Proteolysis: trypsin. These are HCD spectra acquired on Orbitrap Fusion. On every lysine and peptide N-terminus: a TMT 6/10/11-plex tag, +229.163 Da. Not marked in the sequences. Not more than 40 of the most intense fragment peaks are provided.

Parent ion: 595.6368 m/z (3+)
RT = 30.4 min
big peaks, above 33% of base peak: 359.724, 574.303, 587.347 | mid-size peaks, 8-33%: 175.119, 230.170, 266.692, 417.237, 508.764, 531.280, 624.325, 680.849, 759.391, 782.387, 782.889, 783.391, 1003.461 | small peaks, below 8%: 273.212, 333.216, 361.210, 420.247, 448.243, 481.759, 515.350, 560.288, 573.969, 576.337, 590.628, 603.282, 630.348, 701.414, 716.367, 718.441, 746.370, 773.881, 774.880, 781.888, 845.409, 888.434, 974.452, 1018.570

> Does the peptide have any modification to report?
Yes. Modification list: oxidation on M3.

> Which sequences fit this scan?
MSM[Oxidation]VEEDGEKR
Conf.: 0.99

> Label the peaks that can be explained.
175.119 (y1) | 230.170 (tag ion) | 266.692 (y2++) | 333.216 (a1) | 359.724 (y4++) | 361.210 (b1) | 417.237 (y5++) | 420.247 (a2) | 448.243 (b2) | 481.759 (y6++) | 515.350 (y2-NH3) | 531.280 (b3-CH4SO) | 574.303 (prec-CH4SO+++) | 630.348 (b4-CH4SO) | 701.414 (y4-NH3) | 718.441 (y4) | 759.391 (b5-CH4SO) | 888.434 (b6-CH4SO) | 1003.461 (b7-CH4SO)

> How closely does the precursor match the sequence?
A theoretical m/z of 595.6356 puts the error at +2.0 ppm.

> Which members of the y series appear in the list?
y1, y2, y4, y5 and y6.